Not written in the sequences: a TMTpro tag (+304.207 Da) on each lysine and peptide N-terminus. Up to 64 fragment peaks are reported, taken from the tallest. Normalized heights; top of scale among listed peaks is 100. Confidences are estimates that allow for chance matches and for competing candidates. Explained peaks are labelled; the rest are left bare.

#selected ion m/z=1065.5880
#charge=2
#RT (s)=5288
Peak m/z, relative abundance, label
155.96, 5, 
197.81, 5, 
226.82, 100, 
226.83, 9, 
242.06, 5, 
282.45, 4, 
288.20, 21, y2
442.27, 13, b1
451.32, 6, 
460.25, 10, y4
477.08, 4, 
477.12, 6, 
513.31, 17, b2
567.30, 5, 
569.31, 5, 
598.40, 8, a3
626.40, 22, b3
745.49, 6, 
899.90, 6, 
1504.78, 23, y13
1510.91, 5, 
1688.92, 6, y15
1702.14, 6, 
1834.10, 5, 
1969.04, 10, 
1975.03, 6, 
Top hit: HALPMINILTFDGDIR - 90%
Molecular formula: C90[13C]7H157N23[15N]2O26S; Precursor error: -0.6 ppm; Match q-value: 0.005; Neutral mass: 2129.161 Da; Order not fixed by the main ion series: P4-D12, G13-D14, I15-R16

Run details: Protease: trypsin. The measurements were made on Orbitrap Fusion Lumos.